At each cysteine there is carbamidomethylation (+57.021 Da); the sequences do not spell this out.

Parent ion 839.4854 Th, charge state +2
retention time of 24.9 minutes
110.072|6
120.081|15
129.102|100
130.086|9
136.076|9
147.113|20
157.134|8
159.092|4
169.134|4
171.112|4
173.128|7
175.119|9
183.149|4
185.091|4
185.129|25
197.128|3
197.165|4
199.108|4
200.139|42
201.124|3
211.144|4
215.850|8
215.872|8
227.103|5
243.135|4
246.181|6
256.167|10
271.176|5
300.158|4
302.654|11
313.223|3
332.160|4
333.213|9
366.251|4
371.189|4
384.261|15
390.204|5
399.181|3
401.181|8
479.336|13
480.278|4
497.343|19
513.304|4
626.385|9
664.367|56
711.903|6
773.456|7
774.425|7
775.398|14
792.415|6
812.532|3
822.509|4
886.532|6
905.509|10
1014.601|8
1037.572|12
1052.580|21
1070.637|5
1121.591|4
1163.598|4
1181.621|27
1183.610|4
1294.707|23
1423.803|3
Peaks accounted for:
* 147.113 = y1 +K
* 246.181 = y2 +V
* 333.213 = y3 +S
* 480.278 = y4 +F
* 664.367 = y6 +PS
* 905.509 = y8 +LQ
* 1052.580 = y9 +F
* 1181.621 = y10 +E
* 1294.707 = y11 +L
* 711.903 = y12^2+ +K
* 185.129 = b2 +IA
* 256.167 = b3 +A
* 384.261 = b4 +K
* 497.343 = b5 +L
* 626.385 = b6 +E
* 773.456 = b7 +F
* 886.532 = b8 +L
* 1014.601 = b9 +Q
* 129.102 = y1-H2O
* 130.086 = y1-NH3
* 775.398 = y7-NH3
* 1163.598 = y10-H2O
* 366.251 = b4-H2O
* 479.336 = b5-H2O
* 157.134 = a2
* 185.091 = int. PS
* 200.139 = int. AK
* 243.135 = int. LE
* 271.176 = int. AAK
* 313.223 = int. AKL
* 332.160 = int. PSF
* 390.204 = int. LEF
* 120.081 = imm(F)
Leading candidate: IAAKLEFLQPSFSVK, 99%
Modifications: none; Calculated mass: 1676.9501 Da; Error: +3.6 ppm; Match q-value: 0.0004; Taxon: Brachypodium distachyon; Residues whose order the peaks leave open: I1-A2, P10-S11

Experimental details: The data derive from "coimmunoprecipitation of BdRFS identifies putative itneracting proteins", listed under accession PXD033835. Material from Brachypodium distachyon was analysed. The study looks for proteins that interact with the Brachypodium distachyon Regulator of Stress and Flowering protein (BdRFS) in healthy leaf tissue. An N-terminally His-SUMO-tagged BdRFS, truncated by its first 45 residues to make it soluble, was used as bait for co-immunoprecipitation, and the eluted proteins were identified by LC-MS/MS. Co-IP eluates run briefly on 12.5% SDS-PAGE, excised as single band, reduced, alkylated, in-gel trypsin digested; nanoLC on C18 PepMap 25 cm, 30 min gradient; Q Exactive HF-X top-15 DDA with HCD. Digestion of the proteins employed trypsin. Fragmentation type: HCD.